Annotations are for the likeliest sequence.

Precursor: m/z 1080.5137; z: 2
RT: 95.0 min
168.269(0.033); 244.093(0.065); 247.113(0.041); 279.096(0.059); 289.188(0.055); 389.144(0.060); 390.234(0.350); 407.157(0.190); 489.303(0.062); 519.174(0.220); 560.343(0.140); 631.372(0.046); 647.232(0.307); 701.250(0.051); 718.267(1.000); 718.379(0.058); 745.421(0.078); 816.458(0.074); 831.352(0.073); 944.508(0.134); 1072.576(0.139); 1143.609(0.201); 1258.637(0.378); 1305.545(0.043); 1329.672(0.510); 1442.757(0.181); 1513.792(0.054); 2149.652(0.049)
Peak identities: 718.27 (b6), 1329.67 (y14), 1258.64 (y13), 390.23 (y4), 647.23 (b5), 519.17 (b4), 1143.61 (y12), 407.16 (int YDQ), 1442.76 (y15), 560.34 (y6), 1072.58 (y11), 944.51 (y10), 745.42 (y8), 816.46 (y9), 831.35 (b7), 244.09 (int DQ), 489.30 (y5), 279.10 (int YD), 289.19 (y3), 1513.79 (y16), 631.37 (y7)
Rank 1: [-17.0265]-QEYDQALADAQQANAAVTAAK
Certainty: 99%
Molecular formula: C91H142N26O35
Monoisotopic mass: 2159.0131 Da
Precursor error: -0.1 ppm
Bond coverage: 15 of 20
Protein's organism: Escherichia coli
Stretches of unproven order: Q1-D4, A19-K21

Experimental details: Species listed for the study: Escherichia coli and Bacillus subtilis subsp. subtilis 6051-HGW. Sample conditions: strain: K12; material: cells; medium: M9 minimal medium with glucose; treatment: glucose-2-13C labeling; dose: 0% 13C2 glucose (natural abundance). Enzyme used for proteolysis: trypsin. Spectra were acquired by HCD fragmentation; the instrument was Q Exactive Plus.